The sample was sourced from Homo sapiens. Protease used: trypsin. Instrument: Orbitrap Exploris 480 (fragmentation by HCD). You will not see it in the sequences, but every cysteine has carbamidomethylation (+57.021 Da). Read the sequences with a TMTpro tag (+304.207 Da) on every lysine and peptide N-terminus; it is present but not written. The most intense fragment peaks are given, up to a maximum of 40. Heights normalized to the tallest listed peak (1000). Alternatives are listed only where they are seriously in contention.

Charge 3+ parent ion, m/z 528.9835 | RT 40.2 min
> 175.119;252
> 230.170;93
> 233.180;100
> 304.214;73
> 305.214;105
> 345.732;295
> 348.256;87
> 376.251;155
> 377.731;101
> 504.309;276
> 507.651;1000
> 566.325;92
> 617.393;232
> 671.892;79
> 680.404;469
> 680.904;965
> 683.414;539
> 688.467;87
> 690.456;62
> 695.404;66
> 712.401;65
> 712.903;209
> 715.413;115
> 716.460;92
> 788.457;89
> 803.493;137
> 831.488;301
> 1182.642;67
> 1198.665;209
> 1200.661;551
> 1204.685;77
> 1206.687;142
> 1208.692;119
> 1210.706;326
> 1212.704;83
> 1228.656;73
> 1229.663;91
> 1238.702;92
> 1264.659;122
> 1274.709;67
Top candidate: AQLVDM(ox)KR (99%)
Calculated monoisotopic mass: 1583.9314 Da
Explained intensity: 40%
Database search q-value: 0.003
Source protein: Fibrinogen alpha chain (FGA, P02671)
Residues: 161-168
Organism: Homo sapiens
Measured neutral mass: 1583.929 Da
Fragment ions:
| m/z | ion |
|---|---|
| 175.119 | y1 |
| 304.214 | y2 2+ |
| 377.731 | y3 2+ |
| 376.251 | b1 |
| 504.309 | b2 |
| 617.393 | b3 |
| 716.460 | b4 |
| 831.488 | b5 |
| 690.456 | y3-CH4SO |
| 345.732 | y3-CH4SO 2+ |
| 348.256 | a1 |
| 688.467 | a4 |
| 803.493 | a5 |
| 507.651 | precursor-CH4SO 3+ |
| 305.214 | cleaved tag |